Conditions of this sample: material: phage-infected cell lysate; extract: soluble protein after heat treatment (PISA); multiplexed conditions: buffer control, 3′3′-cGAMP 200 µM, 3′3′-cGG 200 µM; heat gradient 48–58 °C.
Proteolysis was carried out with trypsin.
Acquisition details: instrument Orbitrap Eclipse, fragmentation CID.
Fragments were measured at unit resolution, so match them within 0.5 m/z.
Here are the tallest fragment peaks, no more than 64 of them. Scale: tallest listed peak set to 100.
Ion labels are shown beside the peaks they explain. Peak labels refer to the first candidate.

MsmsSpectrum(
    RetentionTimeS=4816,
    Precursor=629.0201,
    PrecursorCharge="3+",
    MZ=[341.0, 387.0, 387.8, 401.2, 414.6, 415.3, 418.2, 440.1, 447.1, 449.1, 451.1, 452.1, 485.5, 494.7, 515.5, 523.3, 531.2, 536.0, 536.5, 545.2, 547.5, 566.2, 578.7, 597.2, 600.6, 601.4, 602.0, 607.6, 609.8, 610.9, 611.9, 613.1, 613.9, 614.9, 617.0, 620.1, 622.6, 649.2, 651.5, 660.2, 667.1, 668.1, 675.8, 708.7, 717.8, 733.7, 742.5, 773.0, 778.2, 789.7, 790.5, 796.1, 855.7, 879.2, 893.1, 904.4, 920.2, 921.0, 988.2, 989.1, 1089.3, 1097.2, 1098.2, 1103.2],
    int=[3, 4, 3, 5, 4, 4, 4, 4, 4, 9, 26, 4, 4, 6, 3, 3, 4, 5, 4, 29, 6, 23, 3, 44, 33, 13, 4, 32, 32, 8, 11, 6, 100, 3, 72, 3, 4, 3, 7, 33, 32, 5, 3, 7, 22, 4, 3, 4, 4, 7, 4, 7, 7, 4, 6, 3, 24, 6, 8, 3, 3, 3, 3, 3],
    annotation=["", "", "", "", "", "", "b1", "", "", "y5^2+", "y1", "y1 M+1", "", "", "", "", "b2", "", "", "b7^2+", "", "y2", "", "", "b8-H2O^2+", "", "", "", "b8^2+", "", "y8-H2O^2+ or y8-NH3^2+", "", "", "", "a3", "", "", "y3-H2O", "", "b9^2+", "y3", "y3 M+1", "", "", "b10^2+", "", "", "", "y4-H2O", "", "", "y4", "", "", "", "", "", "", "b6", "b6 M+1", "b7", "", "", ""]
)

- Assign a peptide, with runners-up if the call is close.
  [+304.2071]-LLNQSQTETDK[+304.2071] (prob. 99%)

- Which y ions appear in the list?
  y1, y2, y3, y4 and y5.

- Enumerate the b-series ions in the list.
  b1, b2, b6, b7, b8, b9 and b10.

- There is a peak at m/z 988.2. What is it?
  The peak at m/z 988.2 comes from b6, that is, the first 6 residues (LLNQSQ), charge 1+.